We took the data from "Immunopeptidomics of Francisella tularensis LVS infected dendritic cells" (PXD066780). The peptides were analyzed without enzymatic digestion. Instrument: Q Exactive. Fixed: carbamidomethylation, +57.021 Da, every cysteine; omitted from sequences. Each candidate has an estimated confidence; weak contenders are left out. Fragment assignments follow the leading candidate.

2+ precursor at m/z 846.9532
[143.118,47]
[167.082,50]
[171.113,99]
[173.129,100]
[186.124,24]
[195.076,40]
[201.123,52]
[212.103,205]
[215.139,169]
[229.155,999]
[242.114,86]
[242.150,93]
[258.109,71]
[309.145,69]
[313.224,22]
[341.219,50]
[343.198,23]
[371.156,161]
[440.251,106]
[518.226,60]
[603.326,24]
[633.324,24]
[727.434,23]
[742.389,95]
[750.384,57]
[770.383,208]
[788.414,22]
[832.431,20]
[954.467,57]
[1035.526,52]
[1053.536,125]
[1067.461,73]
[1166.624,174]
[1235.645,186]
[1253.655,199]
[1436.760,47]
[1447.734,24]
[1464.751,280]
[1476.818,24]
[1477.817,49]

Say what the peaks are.
y2	229.16
y3	343.20
y4	440.25
b2	171.11
b3	242.15
b4	341.22
b6	633.32
b7	770.38
b9	954.47
b10	1053.54
b11	1166.62
b12	1253.66
b14	1464.75
y15-H2O 2+	788.41
b10-H2O	1035.53
b12-H2O	1235.65
b14-NH3	1447.73
a2	143.12
a4	313.22
a7	742.39
a14	1436.76
int. LS-CO	173.13
int. LS	201.12
int. PN	212.10

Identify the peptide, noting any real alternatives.
VAAVYEHPSVLSPNPL
Confidence in the match: firm, 99%